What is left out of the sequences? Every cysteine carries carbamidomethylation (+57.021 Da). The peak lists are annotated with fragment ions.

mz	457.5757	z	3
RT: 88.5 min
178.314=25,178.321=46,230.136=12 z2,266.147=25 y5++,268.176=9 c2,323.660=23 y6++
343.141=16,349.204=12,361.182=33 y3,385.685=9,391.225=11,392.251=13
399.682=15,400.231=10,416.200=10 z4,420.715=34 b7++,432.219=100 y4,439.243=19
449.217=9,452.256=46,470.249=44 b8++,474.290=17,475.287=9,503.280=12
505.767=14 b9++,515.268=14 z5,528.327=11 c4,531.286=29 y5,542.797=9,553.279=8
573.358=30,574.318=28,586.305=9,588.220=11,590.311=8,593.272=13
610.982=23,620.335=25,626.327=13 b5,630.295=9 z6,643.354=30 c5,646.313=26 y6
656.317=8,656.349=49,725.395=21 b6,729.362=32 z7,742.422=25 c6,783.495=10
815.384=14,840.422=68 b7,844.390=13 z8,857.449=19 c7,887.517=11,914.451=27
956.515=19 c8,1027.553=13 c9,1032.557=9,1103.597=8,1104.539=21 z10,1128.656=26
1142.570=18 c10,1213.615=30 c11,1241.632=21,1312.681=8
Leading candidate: LHLFDVDVADAR
Probability: 99%
Monoisotopic mass: 1369.6990 Da | Mass error: +4.6 ppm | Explained intensity: 53% | Bond coverage: 9 of 11 | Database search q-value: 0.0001

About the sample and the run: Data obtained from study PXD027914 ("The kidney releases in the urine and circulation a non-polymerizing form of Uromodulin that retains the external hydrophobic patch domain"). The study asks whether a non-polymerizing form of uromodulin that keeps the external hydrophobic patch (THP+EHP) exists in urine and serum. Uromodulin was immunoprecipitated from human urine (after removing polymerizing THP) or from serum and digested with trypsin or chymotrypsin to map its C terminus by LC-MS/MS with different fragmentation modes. Sample details: organism: Homo sapiens; method: Orbitrap Fusion Lumos, trypsin digest, EThcD. The digest was prepared with trypsin. Peptide fragmentation: EThcD.